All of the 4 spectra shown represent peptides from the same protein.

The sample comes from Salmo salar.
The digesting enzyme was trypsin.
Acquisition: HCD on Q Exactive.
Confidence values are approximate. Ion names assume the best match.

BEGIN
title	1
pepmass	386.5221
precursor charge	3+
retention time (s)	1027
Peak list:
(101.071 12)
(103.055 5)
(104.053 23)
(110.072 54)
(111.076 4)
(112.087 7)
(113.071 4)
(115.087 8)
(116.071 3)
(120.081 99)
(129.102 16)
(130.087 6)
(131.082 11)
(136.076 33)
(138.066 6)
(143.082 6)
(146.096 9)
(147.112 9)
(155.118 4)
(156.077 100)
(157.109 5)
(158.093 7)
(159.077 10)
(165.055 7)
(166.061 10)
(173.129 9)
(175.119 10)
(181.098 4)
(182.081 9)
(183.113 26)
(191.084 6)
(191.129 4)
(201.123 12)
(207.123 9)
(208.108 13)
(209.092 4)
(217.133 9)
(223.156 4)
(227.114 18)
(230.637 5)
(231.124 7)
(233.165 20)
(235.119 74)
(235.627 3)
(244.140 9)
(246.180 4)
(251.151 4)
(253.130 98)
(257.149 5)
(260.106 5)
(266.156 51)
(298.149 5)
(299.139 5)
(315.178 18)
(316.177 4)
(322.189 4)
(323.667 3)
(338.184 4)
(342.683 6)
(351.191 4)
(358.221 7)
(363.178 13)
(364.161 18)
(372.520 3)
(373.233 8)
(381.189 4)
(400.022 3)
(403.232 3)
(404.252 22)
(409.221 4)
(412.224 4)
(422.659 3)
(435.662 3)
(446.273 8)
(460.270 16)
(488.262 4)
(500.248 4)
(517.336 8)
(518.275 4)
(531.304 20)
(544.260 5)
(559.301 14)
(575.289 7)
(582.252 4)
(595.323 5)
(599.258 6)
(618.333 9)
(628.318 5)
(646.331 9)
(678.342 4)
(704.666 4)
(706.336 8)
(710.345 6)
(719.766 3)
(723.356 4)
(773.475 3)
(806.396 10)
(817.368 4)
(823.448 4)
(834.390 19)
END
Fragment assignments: y1 +H (156.077), y2 +P (253.130), y3 +Q (381.189), y5 +SM (599.258), y8^2+ +RPF (500.248), b2 +AS (159.077), b3 +R (315.178), b3^2+ (158.093), b5 +PF (559.301), b6 +S (646.331), b6^2+ (323.667), y1-H2O (138.066), y2-H2O (235.119), y3-H2O (363.178), y3-NH3 (364.161), b3-NH3 (298.149), b6-H2O (628.318), a2 (131.082), a5 (531.304), a6 (618.333), internal-SR (244.140), internal-MQ (260.106), internal-SRPF (488.262), imm Q (101.071), imm M (104.053), imm H (110.072), imm R-NH3 (112.087), imm F (120.081), imm H M+1 (111.076)
Candidates:
1) ASRPFSMQPH (prob. 99%)

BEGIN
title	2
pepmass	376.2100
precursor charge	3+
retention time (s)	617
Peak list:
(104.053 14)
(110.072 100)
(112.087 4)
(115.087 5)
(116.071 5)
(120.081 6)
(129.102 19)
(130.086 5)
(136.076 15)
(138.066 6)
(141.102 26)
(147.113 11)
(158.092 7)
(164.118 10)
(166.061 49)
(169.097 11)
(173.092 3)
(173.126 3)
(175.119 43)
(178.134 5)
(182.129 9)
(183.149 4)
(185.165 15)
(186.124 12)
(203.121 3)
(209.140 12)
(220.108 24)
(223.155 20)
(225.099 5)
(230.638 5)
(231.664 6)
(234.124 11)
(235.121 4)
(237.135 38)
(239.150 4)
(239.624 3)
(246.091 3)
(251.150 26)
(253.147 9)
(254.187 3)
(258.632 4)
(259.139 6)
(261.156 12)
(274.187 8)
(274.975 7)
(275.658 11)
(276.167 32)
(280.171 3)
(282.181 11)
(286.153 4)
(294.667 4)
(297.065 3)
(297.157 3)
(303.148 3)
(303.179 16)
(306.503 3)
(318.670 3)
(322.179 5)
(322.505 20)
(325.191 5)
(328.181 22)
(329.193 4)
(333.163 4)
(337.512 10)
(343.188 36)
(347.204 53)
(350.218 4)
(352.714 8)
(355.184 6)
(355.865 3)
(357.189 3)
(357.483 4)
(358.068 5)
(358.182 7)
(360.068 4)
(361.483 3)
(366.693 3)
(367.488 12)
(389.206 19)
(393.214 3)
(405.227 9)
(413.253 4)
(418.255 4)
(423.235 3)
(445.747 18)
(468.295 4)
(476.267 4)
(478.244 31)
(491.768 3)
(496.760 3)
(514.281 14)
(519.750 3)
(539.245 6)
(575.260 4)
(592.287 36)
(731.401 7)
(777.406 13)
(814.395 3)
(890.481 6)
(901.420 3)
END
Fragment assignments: y1 +R (175.119), y2 +T (276.167), y3 +A (347.204), y4 +M (478.244), y4^2+ (239.624), y5 +N (592.287), y6 +K(+57.02) (777.406), y6^2+ (389.206), y7 +L (890.481), y7^2+ (445.747), y8^2+ +H (514.281), y8^3+ (343.188), b2 +VH (237.135), b3 +L (350.218), b5^2+ +K(+57.02)N (325.191), y1-NH3 (158.092), y2-NH3 (259.139), y3-H2O (329.193), y5-NH3 (575.260), a2 (209.140), internal-AT (173.092), internal-HL-CO (223.155), internal-NM (246.091), internal-HL (251.150), internal-LK(+57.02)N (413.253), imm M (104.053), imm H (110.072), imm R-NH3 (112.087)
Candidates:
1) VHLK(+57.02)NMATR (prob. 90%)

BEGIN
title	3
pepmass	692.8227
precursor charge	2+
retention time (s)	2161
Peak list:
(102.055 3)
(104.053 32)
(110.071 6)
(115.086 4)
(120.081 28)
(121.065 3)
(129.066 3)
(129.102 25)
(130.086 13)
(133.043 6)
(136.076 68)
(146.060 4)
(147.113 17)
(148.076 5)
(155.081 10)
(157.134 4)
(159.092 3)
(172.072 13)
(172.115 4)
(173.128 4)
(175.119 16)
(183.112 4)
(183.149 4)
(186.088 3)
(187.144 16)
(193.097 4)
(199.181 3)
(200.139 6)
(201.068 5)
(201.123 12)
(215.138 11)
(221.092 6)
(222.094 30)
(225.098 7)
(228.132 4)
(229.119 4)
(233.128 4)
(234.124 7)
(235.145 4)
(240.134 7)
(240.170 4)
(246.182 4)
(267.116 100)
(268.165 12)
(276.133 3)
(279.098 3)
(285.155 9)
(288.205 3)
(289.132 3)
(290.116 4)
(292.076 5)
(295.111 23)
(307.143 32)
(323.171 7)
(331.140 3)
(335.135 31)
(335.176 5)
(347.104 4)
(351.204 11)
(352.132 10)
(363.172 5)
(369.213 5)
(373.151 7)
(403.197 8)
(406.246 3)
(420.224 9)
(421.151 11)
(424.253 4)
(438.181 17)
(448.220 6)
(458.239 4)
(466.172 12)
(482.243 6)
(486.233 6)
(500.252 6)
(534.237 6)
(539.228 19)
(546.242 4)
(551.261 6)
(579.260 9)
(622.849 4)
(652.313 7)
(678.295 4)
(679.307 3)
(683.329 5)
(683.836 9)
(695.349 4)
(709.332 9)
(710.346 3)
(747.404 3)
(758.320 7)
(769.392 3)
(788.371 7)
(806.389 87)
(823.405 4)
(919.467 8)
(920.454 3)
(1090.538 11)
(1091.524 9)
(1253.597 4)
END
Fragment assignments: y1 +K (147.113), y2 +C(+57.02) (307.143), y3 +M (438.181), y4 +T (539.228), y5 +L (652.313), y6 +G (709.332), y7 +P (806.389), y8 +L (919.467), y10 +GN (1090.538), y11 +Y (1253.597), b2 +MY (295.111), b3 +G (352.132), b4 +N (466.172), b5 +L (579.260), y1-H2O (129.102), y1-NH3 (130.086), y2-H2O (289.132), y2-NH3 (290.116), y3-NH3 (421.151), y7-H2O (788.371), a2 (267.116), a5 (551.261), internal-PG (155.081), internal-GN (172.072), internal-LT-CO (187.144), internal-YG-CO (193.097), internal-NL-CO (200.139), internal-LT (215.138), internal-YG (221.092), internal-NL (228.132), internal-LPG (268.165), internal-GNL (285.155), internal-MC(+57.02) (292.076), internal-YGN (335.135), internal-PGLT (369.213), internal-GLTM (403.197), internal-YGNL (448.220), internal-PGLTM (500.252), imm M (104.053), imm C(cam) (133.043), imm Y (136.076)
Candidates:
1) MYGNLPGLTMC(+57.02)K (prob. 99%)

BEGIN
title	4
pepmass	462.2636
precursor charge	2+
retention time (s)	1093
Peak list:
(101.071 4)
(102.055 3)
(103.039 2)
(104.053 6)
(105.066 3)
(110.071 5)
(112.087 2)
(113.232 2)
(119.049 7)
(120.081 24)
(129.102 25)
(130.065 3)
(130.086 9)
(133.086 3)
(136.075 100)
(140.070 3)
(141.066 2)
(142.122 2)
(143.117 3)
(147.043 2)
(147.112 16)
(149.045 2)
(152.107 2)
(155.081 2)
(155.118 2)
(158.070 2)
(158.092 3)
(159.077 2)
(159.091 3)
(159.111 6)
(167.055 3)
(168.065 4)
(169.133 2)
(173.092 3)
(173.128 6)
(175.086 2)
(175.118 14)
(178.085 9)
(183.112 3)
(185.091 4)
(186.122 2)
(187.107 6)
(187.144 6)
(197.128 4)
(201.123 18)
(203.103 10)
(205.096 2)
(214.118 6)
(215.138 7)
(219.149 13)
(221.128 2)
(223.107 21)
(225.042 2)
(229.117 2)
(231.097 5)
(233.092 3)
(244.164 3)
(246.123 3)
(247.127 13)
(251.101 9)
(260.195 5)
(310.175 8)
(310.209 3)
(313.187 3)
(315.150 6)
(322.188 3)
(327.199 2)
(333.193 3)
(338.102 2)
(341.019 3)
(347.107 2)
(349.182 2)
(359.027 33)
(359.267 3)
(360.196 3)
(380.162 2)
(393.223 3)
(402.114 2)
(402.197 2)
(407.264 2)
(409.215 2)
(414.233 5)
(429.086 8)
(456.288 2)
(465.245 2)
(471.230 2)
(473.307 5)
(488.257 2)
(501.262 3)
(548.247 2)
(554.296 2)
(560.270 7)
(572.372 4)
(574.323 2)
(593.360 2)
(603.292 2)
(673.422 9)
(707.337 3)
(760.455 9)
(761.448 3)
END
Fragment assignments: y1 +K (147.112), y2 +I (260.195), y3 +V (359.267), y4 +N (473.307), y5 +V (572.372), y6 +T (673.422), y7 +S (760.455), b2 +YS (251.101), y1-H2O (129.102), y1-NH3 (130.086), b2-H2O (233.092), a2 (223.107), internal-VNV (313.187), internal-NVI (327.199), internal-STVN (402.197), internal-TVNV (414.233), imm Y (136.075)
Candidates:
1) YSTVNVIK (prob. 99%)

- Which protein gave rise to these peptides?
  ferroxidase (cp, A0A1S3KL83).

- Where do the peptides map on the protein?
  VHLKNMATR (110-118), ASRPFSMQPH (511-520), MYGNLPGLTMCK (681-692), YSTVNVIK (934-941).

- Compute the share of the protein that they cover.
  The peptides cover 39 of the 1122 residues, i.e. 3%.